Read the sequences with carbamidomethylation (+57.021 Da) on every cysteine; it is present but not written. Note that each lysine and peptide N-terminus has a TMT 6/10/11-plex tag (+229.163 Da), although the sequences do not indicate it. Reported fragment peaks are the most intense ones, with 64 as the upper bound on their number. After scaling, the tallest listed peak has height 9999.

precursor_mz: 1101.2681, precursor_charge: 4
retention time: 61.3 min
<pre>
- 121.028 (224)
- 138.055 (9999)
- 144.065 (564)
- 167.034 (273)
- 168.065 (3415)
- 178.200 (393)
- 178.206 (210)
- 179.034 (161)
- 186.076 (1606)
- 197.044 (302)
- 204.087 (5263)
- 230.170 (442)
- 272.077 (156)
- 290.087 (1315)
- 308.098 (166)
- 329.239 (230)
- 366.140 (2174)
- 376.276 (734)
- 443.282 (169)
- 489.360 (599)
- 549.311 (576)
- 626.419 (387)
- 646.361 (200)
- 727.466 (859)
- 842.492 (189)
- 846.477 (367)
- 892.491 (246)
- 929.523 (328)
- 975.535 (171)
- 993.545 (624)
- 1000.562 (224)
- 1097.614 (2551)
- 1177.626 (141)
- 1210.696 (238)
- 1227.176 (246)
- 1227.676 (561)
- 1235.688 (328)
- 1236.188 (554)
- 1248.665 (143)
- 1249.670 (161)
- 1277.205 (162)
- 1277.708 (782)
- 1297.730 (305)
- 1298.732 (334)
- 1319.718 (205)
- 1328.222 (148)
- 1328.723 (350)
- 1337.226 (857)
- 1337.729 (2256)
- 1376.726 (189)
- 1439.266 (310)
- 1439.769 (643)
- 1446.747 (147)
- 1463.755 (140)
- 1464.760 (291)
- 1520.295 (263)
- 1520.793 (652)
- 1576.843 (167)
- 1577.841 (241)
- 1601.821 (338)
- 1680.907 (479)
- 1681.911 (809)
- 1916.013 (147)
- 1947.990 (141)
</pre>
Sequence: VN[Glycan:HexNAc4Hex5NeuGc1]LSFPSAQSLPASDTHLK selected as M+2 (probable)
Elemental formula: C178[13C]8H301N31[15N]2O87; Order not fixed by the main ion series: L3-F5, P6-Q9
Matched peaks:
<pre>
- 121.028 (224) "unknown"
- 138.055 (9999) "HexNAc fragment"
- 144.065 (564) "HexNAc fragment"
- 167.034 (273) "unknown"
- 168.065 (3415) "HexNAc-2H2O"
- 178.200 (393) "unknown"
- 178.206 (210) "unknown"
- 179.034 (161) "unknown"
- 186.076 (1606) "HexNAc-H2O"
- 197.044 (302) "unknown"
- 204.087 (5263) "HexNAc"
- 230.170 (442) "intact tag"
- 272.077 (156) "unknown"
- 290.087 (1315) "NeuGc-H2O"
- 308.098 (166) "NeuGc"
- 329.239 (230) "b1"
- 366.140 (2174) "HexHexNAc"
- 376.276 (734) "y1"
- 443.282 (169) "b2"
- 489.360 (599) "y2"
- 549.311 (576) "y8++"
- 626.419 (387) "y3"
- 646.361 (200) "unknown"
- 727.466 (859) "y4"
- 842.492 (189) "y5"
- 846.477 (367) "unknown"
- 892.491 (246) "unknown"
- 929.523 (328) "y6"
- 975.535 (171) "unknown"
- 993.545 (624) "unknown"
- 1000.562 (224) "y7"
- 1097.614 (2551) "y8"
- 1177.626 (141) "unknown"
- 1210.696 (238) "y9"
- 1227.176 (246) "unknown"
- 1227.676 (561) "unknown"
- 1235.688 (328) "Y0++"
- 1236.188 (554) "Y0++ iso1"
- 1248.665 (143) "unknown"
- 1249.670 (161) "unknown"
- 1277.205 (162) "unknown"
- 1277.708 (782) "unknown"
- 1297.730 (305) "y10"
- 1298.732 (334) "y10 iso1"
- 1319.718 (205) "unknown"
- 1328.222 (148) "unknown"
- 1328.723 (350) "unknown"
- 1337.226 (857) "Y1++"
- 1337.729 (2256) "Y1++ iso1"
- 1376.726 (189) "unknown"
- 1439.266 (310) "unknown"
- 1439.769 (643) "unknown"
- 1446.747 (147) "unknown"
- 1463.755 (140) "unknown"
- 1464.760 (291) "unknown"
- 1520.295 (263) "unknown"
- 1520.793 (652) "unknown"
- 1576.843 (167) "unknown"
- 1577.841 (241) "unknown"
- 1601.821 (338) "unknown"
- 1680.907 (479) "y14"
- 1681.911 (809) "y14 iso1"
- 1916.013 (147) "unknown"
- 1947.990 (141) "unknown"
</pre>

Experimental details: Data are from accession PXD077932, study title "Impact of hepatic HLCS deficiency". Derived from Mus musculus. Proteins were digested with trypsin. The measurements used Orbitrap Fusion Lumos as the mass spectrometer and HCD for fragmentation.